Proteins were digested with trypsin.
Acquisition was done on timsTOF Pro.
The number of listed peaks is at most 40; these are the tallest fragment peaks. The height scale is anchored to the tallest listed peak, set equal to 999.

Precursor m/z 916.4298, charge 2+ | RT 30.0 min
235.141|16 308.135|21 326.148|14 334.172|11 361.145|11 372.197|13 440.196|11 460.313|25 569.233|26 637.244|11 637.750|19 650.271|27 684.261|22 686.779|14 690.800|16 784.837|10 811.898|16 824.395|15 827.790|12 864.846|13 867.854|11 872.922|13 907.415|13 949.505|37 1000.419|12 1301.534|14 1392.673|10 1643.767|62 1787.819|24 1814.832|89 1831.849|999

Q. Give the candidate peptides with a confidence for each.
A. STHNEDQASC(pam)EVLTVK
Probability: 0.99
Next best: none in contention

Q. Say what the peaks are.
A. b3-18 at 308.135, b3 at 326.148, b4 at 440.196, y4 at 460.313, b5 at 569.233, b11^2+ at 637.244, b6 at 684.261, b12^2+ at 686.779, b14-18^2+ at 784.837, y15^2+ at 872.922, precursor-18^2+ at 907.415, y8 at 949.505, y12 at 1392.673, y14 at 1643.767, precursor at 1831.849

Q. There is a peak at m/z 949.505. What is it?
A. At m/z 949.505 the ion is y8, which denotes the last 8 residues (SCEVLTVK), charge 1+.

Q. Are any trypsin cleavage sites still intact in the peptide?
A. Zero.